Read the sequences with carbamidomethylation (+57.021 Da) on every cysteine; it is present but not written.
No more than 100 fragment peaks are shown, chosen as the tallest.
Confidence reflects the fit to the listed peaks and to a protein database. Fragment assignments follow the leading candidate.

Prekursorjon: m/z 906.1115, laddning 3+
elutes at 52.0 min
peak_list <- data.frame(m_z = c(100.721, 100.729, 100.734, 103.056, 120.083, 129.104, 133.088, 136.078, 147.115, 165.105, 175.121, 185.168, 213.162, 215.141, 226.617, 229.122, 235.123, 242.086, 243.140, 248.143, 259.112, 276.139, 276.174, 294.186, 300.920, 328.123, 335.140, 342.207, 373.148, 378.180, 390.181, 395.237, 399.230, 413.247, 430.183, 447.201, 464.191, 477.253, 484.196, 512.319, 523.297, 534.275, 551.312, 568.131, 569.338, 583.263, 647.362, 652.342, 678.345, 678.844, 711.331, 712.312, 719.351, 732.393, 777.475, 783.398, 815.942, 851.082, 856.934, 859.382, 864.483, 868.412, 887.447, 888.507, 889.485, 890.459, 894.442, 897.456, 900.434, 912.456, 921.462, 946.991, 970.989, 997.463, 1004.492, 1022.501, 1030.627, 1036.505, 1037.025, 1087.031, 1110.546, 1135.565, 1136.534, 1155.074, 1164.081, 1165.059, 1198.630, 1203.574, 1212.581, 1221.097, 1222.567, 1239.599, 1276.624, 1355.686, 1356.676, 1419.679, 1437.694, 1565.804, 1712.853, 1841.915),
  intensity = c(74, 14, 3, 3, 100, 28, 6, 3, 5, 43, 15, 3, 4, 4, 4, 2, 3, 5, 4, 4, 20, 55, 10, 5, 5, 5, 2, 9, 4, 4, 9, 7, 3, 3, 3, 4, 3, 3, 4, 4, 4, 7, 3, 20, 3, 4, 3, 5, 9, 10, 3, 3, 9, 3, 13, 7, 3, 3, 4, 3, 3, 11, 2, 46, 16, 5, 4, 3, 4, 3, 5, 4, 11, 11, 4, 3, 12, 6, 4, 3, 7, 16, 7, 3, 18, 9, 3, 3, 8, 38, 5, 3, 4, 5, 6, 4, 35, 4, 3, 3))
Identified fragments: immonium F 120.083, y1-H2O 129.104, y1 147.115, internal EI-CO 215.141, internal VE 229.122, internal EI 243.140, a2 248.143, b2-NH3 259.112, b2 276.139, y2-H2O 276.174, y2 294.186, b3-NH3 373.148, b3 390.181, y3 395.237, b4-NH3 430.183, b4 447.201, y4 523.297, y5 652.342, y12^2+ 719.351, y13^2+ 783.398, y14^2+ 856.934, y7 868.412, prec-NH3^3+ 900.434, y15-H2O^2+ 912.456, y15^2+ 921.462, y16^2+ 970.989, y8 997.463, y17^2+ 1036.505, y18^2+ 1087.031, y9 1110.546, y19^2+ 1135.565, y20-H2O^2+ 1155.074, y20^2+ 1164.081, b21-NH3^2+ 1203.574, y21-NH3^2+ 1212.581, y21^2+ 1221.097, y10-NH3 1222.567, y10 1239.599, b22-H2O^2+ 1276.624, y12-H2O 1419.679, y12 1437.694, y13 1565.804, y14 1712.853, y15 1841.915
Possible identities:
* FQNGPTMVEFKPTEIESEEQTFK [99%]
Molecular formula: C121H182N28O41S
Mass error: +14.3 ppm
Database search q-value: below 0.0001
From protein: Uncharacterized protein (CKN69_01125, A0A7Z8G6S8)
Location: 40-62
Organism: Carnobacterium divergens
Order not fixed by the main ion series: F1-Q2, P12-T13, S17-E18

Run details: Recorded for this sample: material: bacterial cells; medium: meat simulation medium; time: exponential growth phase. Peptides were produced with trypsin as the protease. Precursors were fragmented using HCD; instrument: Q Exactive HF-X.